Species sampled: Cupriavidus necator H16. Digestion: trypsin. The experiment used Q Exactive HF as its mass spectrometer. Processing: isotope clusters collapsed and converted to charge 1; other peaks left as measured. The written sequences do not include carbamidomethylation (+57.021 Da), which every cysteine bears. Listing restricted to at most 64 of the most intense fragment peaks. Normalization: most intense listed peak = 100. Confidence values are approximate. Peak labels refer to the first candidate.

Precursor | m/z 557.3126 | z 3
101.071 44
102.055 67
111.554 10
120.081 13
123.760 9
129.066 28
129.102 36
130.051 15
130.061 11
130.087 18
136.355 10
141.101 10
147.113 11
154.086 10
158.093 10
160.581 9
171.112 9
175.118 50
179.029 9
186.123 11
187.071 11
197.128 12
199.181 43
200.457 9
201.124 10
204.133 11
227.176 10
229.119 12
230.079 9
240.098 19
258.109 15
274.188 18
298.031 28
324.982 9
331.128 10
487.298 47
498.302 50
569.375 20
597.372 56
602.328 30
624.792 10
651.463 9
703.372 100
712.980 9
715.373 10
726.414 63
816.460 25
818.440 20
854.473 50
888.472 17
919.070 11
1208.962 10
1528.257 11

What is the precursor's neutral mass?
The neutral mass is 1668.916 Da, from (m/z − 1.00728) × 3.

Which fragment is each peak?
y1 175.12, y2 274.19, y4 487.30, y5 602.33, y6 703.37, y7 816.46, b4 498.30, b5 597.37, b6 726.41, b7 854.47, y1-17 158.09, a5 569.38, int. VE-28 201.12, int. VE 229.12, int. DN 230.08, int. EQ-18 240.10, int. EQ 258.11, imm(Q) 101.07, imm(E) 102.06

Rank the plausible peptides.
{"VREIVEQLTDNVVR": 0.99}

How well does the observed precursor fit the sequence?
The deviation from the calculated m/z of 557.3126 is +0.1 ppm.

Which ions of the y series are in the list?
y1, y2, y4, y5, y6 and y7.

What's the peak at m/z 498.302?
Ion: b4. m/z: 498.302. Corresponds to the first 4 residues (VREI), charge 1+.